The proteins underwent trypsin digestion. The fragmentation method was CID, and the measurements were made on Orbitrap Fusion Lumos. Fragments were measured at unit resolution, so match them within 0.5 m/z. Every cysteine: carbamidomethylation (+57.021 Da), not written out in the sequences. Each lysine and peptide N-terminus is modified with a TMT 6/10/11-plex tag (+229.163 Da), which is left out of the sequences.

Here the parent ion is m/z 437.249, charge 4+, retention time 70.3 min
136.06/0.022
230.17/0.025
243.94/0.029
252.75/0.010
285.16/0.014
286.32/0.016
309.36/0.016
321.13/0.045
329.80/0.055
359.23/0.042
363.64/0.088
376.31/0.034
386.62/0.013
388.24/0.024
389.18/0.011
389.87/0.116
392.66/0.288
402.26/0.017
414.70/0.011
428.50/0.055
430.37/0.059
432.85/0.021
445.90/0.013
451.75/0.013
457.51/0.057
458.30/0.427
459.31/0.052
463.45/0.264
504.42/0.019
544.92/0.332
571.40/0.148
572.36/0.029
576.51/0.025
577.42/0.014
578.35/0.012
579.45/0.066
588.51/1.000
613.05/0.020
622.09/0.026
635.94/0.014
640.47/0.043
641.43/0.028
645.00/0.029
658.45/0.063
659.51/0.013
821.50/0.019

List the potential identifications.
EVLSYFHHQK (99%)

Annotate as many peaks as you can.
y1 376.31 | y4^2 389.87 | y5^2 463.45 | y6^2 544.92 | y6^3 363.64 | y7^2 588.51 | y7^3 392.66 | y8^2 645.00 | b1 359.23 | b2 458.30 | b3 571.40 | b4 658.45 | b5 821.50 | b8^2 622.09 | y7-18^2 579.45 | b4-18 640.47 | immonium Y 136.06 | b2 13C 459.31 | b3 13C 572.36 | b4 13C 659.51

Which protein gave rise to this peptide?
Condensin-2 complex subunit G2 (NCAPG2, Q86XI2), residues 308 to 317.

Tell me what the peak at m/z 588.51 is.
The annotation at m/z 588.51 is y7^2, which stands for the last 7 residues (SYFHHQK), charge 2+.

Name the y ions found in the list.
y1, y4, y5, y6, y7 and y8.